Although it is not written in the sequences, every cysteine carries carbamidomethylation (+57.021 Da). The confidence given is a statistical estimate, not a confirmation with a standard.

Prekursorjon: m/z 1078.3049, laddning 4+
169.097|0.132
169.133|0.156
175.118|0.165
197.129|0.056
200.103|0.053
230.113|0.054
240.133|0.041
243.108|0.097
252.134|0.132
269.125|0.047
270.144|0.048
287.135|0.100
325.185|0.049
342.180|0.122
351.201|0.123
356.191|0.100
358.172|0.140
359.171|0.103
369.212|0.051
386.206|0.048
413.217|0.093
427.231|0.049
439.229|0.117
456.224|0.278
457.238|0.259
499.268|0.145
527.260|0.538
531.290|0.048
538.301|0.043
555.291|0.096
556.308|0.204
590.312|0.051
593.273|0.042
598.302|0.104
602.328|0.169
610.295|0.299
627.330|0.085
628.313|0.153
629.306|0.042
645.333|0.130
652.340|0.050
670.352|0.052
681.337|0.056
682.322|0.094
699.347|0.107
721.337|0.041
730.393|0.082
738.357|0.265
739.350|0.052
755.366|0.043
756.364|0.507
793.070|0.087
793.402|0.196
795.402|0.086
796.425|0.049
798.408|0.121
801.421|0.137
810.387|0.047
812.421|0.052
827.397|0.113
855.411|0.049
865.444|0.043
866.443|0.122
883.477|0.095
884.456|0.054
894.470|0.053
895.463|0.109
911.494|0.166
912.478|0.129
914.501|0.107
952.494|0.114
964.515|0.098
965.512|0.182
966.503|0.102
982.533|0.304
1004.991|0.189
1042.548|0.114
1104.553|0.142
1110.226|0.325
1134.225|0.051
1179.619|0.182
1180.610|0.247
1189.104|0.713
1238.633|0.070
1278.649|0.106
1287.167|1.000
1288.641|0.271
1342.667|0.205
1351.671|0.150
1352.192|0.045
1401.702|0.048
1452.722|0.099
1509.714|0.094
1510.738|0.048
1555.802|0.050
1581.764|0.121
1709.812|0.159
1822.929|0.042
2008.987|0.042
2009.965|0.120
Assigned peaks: 1287.167 -> y23^2; 1189.104 -> y21^2; 527.260 -> int(PPFNA); 1110.226 -> y30^3; 982.533 -> b10; 456.224 -> int(PPFN); 457.238 -> b5; 1180.610 -> y10 13C; 1342.667 -> y24-17^2; 556.308 -> b6; 793.402 -> y21^3 13C; 1004.991 -> y17^2; 1179.619 -> y10; 965.512 -> b10-17; 602.328 -> y5; 911.494 -> b9; 175.118 -> y1; 1709.812 -> y15; 169.133 -> int(PV-28); 628.313 -> int(PPFNAT); 1351.671 -> y12; 358.172 -> int(SAQA); 801.421 -> y7; 169.097 -> b2-18; 252.134 -> int(PAT-18); 342.180 -> int(VNQ); 798.408 -> b8; 1581.764 -> y14; 439.229 -> b5-18; 1042.548 -> y9; 914.501 -> y8; 1278.649 -> y23-17^2; 359.171 -> int(PFN); 966.503 -> b10-17 13C; 356.191 -> int(NQI); 287.135 -> int(SAQ); 1452.722 -> y13; 964.515 -> b10-18; 243.108 -> int(NQ); 555.291 -> int(PATVW); 413.217 -> int(QAVN); 793.070 -> y21^3; 730.393 -> y6; 1238.633 -> y22^2; 197.129 -> int(PV); 230.113 -> int(TQ); 200.103 -> int(AQ); 894.470 -> b9-17; 670.352 -> b7; 369.212 -> int(VPAT); 590.312 -> y10^2; 652.340 -> b7-18; 325.185 -> int(QPV); 855.411 -> y15^2; 427.231 -> int(NQIA); 270.144 -> int(PAT); 531.290 -> y4; 1401.702 -> y25^2; 386.206 -> b4; 269.125 -> int(SAQ-18); 538.301 -> b6-18; 2008.987 -> y17; 1822.929 -> y16; 629.306 -> int(PPFNAT) 13C; 240.133 -> b3-18
Likeliest peptide: VSAQAVNQIAPPFNATQPVPATVWIQETGDHQLAQAQLDR [very high]
Chemical formula: C190H297N55O60
Explained intensity: 71%
Backbone bonds with an ion: 25 of 39
From protein: Lipoarabinomannan carrier protein LprG (lprG, P9WK45)
Residues the ladder does not order: V1-Q4, P11-A15, T16-Q17, P20-V23, G29-D30, Q37-D39

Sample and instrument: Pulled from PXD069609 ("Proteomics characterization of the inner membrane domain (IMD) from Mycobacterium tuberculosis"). The sample is from Mycobacterium tuberculosis TBR27. The sample: material: inner membrane domain fraction; medium: Middlebrook 7H9 with OADC. Protease for the digest: trypsin. The data come from Q Exactive.